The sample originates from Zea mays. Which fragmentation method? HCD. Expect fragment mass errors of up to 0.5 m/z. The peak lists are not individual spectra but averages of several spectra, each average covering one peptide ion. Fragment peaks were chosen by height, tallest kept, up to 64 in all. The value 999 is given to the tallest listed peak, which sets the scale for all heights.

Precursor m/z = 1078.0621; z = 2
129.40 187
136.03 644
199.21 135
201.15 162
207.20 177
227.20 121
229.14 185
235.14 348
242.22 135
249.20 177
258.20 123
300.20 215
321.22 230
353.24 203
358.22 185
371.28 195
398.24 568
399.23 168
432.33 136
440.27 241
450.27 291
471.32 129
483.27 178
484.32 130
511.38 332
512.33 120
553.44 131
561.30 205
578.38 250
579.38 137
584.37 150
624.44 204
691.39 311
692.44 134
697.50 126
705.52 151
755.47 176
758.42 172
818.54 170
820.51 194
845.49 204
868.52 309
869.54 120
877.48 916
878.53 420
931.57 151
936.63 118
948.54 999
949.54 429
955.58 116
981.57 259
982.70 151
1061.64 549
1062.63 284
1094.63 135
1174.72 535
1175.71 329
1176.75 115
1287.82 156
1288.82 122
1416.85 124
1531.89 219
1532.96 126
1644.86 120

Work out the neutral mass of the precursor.
Subtract 1.00728 from the m/z and multiply the result by 2: 2154.110 Da.

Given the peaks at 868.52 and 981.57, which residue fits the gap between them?
The gap amounts to 113.05; the matching residue is leucine or isoleucine (L/I) at residue mass 113.08.

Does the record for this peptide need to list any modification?
Negative.

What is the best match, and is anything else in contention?
AYYILDEILIAGELQESSK [very strong]

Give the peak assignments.
136.03 immonium Y | 207.20 a2 | 235.14 b2 | 321.22 y3 | 398.24 b3 | 399.23 b3 isotope | 432.33 y4-18 | 450.27 y4 | 483.27 a4 | 511.38 b4 | 512.33 b4 isotope | 561.30 y5-17 | 578.38 y5 | 624.44 b5 | 691.39 y6 | 692.44 y6 isotope | 820.51 y7 | 868.52 b7 | 869.54 b7 isotope | 877.48 y8 | 878.53 y8 isotope | 931.57 y9-17 | 948.54 y9 | 949.54 y9 isotope | 981.57 b8 | 982.70 b8 isotope | 1061.64 y10 | 1062.63 y10 isotope | 1094.63 b9 | 1174.72 y11 | 1175.71 y11 isotope | 1287.82 y12 | 1288.82 y12 isotope | 1416.85 y13 | 1531.89 y14 | 1532.96 y14 isotope | 1644.86 y15

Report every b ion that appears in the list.
b2, b3, b4, b5, b7, b8 and b9.

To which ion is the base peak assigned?
m/z 948.54, ion y9, the last 9 residues (AGELQESSK), charge 1+.

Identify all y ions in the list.
y3, y4, y5, y6, y7, y8, y9, y10, y11, y12, y13, y14 and y15.

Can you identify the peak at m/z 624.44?
The peak at m/z 624.44 comes from b5, that is, the first 5 residues (AYYIL), charge 1+.